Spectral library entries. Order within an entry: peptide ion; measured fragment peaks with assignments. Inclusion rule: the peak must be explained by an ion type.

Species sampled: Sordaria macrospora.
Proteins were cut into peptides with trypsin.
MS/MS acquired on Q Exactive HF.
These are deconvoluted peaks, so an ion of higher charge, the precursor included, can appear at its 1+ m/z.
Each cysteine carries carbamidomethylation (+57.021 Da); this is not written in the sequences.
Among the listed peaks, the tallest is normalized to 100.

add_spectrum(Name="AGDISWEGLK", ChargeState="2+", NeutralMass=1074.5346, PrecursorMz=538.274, peaks={84.045: (5, "imm E-H2O"), 84.082: (8, "imm K-NH3"), 86.097: (60, "imm L/I"), 101.071: (9, "a2+"), 102.055: (6, "imm E"), 129.066: (23, "b2+"), 129.103: (13, "y1-H2O+"), 130.086: (7, "y1-NH3+"), 143.118: (3, "internal GL-CO"), 147.113: (14, "y1+"), 159.092: (8, "imm W"), 171.112: (2, "internal GL"), 173.129: (3, "internal IS-CO"), 183.112: (2, "internal IS-H2O"), 201.123: (35, "internal IS"), 229.119: (3, "internal DI"), 244.093: (69, "b3+"), 260.197: (3, "y2+"), 274.118: (7, "internal SW"), 317.218: (24, "y3+"), 329.184: (23, "a4+"), 357.178: (2, "b4+"), 428.249: (2, "y4-H2O+"), 446.262: (14, "y4+"), 460.182: (6, "internal SWEG"), 632.342: (19, "y5+"), 719.373: (100, "y6+"), 832.458: (20, "y7+"), 947.480: (18, "y8+"), 1004.511: (10, "y9+")})
Confidence in the match: 99%

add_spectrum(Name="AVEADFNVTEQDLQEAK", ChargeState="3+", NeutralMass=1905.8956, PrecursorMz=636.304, peaks={143.118: (95, "a2+"), 147.113: (28, "y1+"), 171.113: (52, "b2+"), 200.139: (18, "y2-H2O+"), 201.123: (16, "y2-NH3+"), 214.118: (11, "internal NV"), 218.150: (22, "y2+"), 229.118: (17, "internal VE"), 231.098: (17, "internal TE"), 244.093: (17, "internal QD"), 262.118: (14, "internal FN"), 300.156: (25, "b3+"), 329.182: (20, "y3-H2O+"), 347.191: (17, "y3+"), 357.176: (11, "internal QDL"), 377.145: (12, "internal DFN"), 442.229: (13, "internal LQEA"), 458.225: (15, "y4-NH3+"), 468.208: (14, "b5-H2O+"), 475.248: (25, "y4+"), 486.219: (27, "b5+"), 588.344: (22, "y5+"), 633.290: (11, "b6+"), 703.365: (56, "y6+"), 747.327: (24, "b7+"), 814.397: (36, "y7-NH3+"), 831.426: (74, "y7+"), 846.394: (13, "b8+"), 942.450: (18, "y8-H2O+"), 960.463: (77, "y8+"), 1061.512: (100, "y9+")})
Confidence in the match: 99%

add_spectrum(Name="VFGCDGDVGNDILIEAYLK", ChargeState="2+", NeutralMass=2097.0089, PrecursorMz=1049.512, peaks={147.113: (17, "y1+"), 215.140: (9, "internal IE-CO"), 218.060: (8, "internal GC"), 219.150: (37, "a2+"), 243.134: (8, "internal IE"), 247.145: (24, "b2+"), 260.196: (19, "y2+"), 304.167: (12, "b3+"), 333.085: (15, "internal GCD"), 365.127: (7, "internal FGC"), 423.260: (24, "y3+"), 448.115: (14, "internal CDGD"), 480.155: (12, "internal FGCD"), 494.298: (40, "y4+"), 579.221: (5, "b5+"), 623.341: (68, "y5+"), 733.268: (10, "b7-H2O+"), 736.427: (30, "y6+"), 751.270: (20, "b7+"), 849.512: (41, "y7+"), 850.340: (9, "b8+"), 962.602: (15, "y8+"), 1040.513: (13, "parent-H2O++"), 1077.631: (16, "y9+"), 1191.654: (27, "y10+"), 1248.684: (100, "y11+"), 1347.759: (60, "y12+"), 1462.764: (24, "y13+"), 1519.805: (25, "y14+"), 1634.824: (26, "y15+"), 1851.887: (24, "y17+")})
Confidence in the match: 99%